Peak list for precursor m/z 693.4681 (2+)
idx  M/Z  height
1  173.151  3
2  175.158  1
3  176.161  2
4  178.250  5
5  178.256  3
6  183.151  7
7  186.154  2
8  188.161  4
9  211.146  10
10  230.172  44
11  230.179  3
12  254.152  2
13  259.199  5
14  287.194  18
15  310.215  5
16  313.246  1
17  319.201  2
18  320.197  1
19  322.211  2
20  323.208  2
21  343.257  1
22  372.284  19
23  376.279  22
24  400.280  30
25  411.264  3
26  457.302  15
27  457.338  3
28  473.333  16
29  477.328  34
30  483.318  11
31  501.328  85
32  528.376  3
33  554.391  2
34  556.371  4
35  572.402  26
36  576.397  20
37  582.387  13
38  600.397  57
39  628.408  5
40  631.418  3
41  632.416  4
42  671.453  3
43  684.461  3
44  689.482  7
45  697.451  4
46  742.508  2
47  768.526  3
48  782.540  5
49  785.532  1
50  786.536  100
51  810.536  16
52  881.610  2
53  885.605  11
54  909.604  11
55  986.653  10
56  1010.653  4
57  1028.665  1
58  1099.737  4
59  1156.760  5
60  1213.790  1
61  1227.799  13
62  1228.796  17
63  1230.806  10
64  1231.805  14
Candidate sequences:
1. [TMT6plex]-GLTVPLVTK[TMT6plex] (99%)
Mods: a TMT 6/10/11-plex tag on the N-terminus and a TMT 6/10/11-plex tag on K9
Mass error: +11.3 ppm
Bond coverage: 8 of 8
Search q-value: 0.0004
Protein: Tyrosine--tRNA ligase (tyrS, B8G0N6)
Organism: Desulfitobacterium hafniense
Neutral mass: 1384.922 Da
Termini: one end was not made by the enzyme
Stretches of unproven order: none
Marked peaks: 376.28 [y1]; 477.33 [y2]; 576.40 [y3]; 689.48 [y4]; 786.54 [y5]; 885.61 [y6]; 986.65 [y7]; 1099.74 [y8]; 287.19 [b1]; 400.28 [b2]; 501.33 [b3]; 600.40 [b4]; 697.45 [b5]; 810.54 [b6]; 909.60 [b7]; 1010.65 [b8]; 768.53 [y5-H2O]; 483.32 [b3-H2O]; 582.39 [b4-H2O]; 259.20 [a1]; 372.28 [a2]; 473.33 [a3]; 572.40 [a4]; 782.54 [a6]; 881.61 [a7]; 684.46 [p-H2O^2]; 183.15 [int PL-CO]; 211.15 [int PL]; 310.22 [int VPL]; 411.26 [int LTVP]; 230.17 [tag ion]

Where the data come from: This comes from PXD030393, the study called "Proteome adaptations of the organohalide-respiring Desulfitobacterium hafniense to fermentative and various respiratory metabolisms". Sample organism: Desulfitobacterium hafniense DCB-2. Sample details: strain: DCB-2; material: cells; extract: OFF-Gel peptide fraction; fraction: 12. Digestion was done with trypsin. Precursors were fragmented using HCD; instrument: Orbitrap Fusion Lumos.